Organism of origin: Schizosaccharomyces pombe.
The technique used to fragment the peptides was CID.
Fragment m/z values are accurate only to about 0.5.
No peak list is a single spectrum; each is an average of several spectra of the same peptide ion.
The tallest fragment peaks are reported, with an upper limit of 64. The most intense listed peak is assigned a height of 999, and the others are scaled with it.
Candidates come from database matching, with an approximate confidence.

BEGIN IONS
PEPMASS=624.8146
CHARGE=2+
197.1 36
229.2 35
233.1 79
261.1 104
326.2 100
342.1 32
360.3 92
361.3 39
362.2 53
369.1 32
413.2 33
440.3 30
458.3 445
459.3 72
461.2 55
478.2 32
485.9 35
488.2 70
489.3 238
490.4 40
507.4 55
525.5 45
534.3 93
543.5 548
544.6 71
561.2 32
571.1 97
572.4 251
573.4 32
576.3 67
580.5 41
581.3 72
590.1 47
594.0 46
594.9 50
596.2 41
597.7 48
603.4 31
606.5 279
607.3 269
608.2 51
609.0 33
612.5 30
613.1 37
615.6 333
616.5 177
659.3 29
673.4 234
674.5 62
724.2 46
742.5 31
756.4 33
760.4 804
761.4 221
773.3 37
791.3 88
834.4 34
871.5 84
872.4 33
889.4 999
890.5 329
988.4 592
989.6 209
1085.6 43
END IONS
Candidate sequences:
1. YPVESTNPSVR (99%)
Modifications: none
Chemical formula: C54H85N15O19
Monoisotopic mass: 1247.6146 Da
Share of listed intensity explained: 74%
Bond coverage: 7 of 10
From protein: Large ribosomal subunit protein mL43 (mrpl51, Q9UUC8)
Position in protein: 114-124
Ion assignments:
ion	m/z
a2	233.1
b2	261.1
b3-H2O	342.1
b3	360.3
y4-H2O	440.3
y4	458.3
y4 iso1	459.3
a4	461.2
b4	489.3
b4 iso1	490.4
y10-H2O++	534.3
y10++	543.5
y5	572.4
y5 iso1	573.4
b5	576.3
prec-H2O++	615.6
b6-H2O	659.3
y6	673.4
y6 iso1	674.5
y7-H2O	742.5
y7	760.4
y7 iso1	761.4
b7-H2O	773.3
b7	791.3
y8-H2O or b8-NH3	871.5
y8	889.4
y8 iso1	890.5
y9	988.4
y9 iso1	989.6
y10	1085.6